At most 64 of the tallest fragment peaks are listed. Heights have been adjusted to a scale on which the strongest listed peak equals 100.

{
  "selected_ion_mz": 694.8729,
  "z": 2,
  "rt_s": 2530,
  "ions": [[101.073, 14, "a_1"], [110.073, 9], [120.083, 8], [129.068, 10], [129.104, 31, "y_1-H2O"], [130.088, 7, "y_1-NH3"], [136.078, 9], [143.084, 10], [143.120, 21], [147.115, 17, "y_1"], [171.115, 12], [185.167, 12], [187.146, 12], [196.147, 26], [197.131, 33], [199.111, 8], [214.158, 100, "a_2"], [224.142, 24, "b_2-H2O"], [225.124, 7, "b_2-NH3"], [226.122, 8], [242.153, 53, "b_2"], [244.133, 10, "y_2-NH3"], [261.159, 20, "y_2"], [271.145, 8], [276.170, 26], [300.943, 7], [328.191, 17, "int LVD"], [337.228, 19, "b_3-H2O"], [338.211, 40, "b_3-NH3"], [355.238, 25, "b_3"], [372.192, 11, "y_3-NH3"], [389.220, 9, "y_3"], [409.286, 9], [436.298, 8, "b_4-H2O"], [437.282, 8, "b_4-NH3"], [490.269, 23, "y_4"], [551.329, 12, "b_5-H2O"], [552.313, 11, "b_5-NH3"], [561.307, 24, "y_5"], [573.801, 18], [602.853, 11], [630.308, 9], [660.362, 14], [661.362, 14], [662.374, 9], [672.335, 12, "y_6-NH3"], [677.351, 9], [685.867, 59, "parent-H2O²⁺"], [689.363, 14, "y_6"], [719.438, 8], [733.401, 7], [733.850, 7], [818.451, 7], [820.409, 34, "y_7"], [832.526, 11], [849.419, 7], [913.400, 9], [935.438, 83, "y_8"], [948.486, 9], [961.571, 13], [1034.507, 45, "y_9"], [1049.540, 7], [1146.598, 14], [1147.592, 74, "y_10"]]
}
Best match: QILVDMQATQNK
Certainty: 0.99
Mods: none | Formula: C58H101N17O20S | Calculated monoisotopic mass: 1387.7129 Da | Explained intensity: 66% | Protein match: Peptidoglycan DD-metalloendopeptidase family protein (RAK27_03145, A0AAW9JQR9) | Position in protein: 71-82

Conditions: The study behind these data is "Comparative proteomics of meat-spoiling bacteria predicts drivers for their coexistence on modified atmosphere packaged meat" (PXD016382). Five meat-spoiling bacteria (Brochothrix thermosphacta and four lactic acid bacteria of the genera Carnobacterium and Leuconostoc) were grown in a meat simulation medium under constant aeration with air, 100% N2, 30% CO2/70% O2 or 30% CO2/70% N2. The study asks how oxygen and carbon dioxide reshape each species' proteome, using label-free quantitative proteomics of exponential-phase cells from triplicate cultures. Sample conditions: material: bacterial cells; medium: meat simulation medium; time: exponential growth phase. The proteins underwent trypsin digestion. Fragmentation by HCD; spectra measured on Q Exactive HF-X.